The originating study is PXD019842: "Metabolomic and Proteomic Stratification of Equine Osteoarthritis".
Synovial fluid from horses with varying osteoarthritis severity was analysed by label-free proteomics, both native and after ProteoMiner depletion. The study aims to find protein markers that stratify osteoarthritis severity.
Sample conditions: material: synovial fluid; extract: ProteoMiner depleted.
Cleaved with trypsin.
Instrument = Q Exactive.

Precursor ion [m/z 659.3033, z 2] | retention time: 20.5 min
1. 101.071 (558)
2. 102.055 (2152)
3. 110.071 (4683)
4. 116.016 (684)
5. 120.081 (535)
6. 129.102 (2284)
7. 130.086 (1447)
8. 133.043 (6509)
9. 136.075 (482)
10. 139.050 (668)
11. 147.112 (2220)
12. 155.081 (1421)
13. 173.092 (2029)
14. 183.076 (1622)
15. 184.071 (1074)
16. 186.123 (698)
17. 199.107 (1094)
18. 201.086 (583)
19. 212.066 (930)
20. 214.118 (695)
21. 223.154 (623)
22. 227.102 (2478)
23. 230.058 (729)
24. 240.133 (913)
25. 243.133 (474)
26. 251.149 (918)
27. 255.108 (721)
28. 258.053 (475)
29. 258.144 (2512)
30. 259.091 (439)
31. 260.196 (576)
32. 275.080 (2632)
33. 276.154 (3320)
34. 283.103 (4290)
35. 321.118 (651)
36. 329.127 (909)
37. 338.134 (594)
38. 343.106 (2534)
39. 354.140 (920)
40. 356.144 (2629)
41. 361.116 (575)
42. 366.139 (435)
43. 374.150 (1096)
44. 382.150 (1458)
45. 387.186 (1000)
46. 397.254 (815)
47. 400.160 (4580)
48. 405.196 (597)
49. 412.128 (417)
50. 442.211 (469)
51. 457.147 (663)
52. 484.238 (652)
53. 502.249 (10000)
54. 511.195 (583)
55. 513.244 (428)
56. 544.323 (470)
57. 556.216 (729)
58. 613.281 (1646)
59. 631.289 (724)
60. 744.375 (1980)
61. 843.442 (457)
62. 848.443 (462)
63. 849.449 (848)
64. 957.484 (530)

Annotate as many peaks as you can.
y1 at 147.112, y2 at 276.154, y3 at 405.196, y4 at 502.249, y5 at 631.289, y6 at 744.375, y7 at 843.442, y8 at 957.484, b2 at 201.086, b3 at 361.116, y1-18 at 129.102, y1-17 at 130.086, y2-18 at 258.144, y3-18 at 387.186, y4-18 at 484.238, y5-18 at 613.281, b2-18 at 183.076, b3-18 at 343.106, b4-18 at 457.147, b5-18 at 556.216, a1 at 102.055, a2 at 173.092, internal NV-28 at 186.123, internal EP-28 at 199.107, internal NV at 214.118, internal EP at 227.102, internal LE at 243.133, internal EE at 259.091, internal C[Carbamidomethyl]N at 275.080, internal EPE-18 at 338.134, internal EPE at 356.144, internal C[Carbamidomethyl]NV at 374.150, immonium C(cam) at 133.043

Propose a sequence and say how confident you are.
EAC[Carbamidomethyl]NVLEPEEK
ID confidence: 99%

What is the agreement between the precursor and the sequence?
From the calculated m/z, 659.3032, an error of +0.2 ppm follows.

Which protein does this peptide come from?
IQ motif containing GTPase activating protein 2 (IQGAP2, F6V6L8), residues 1180 to 1190.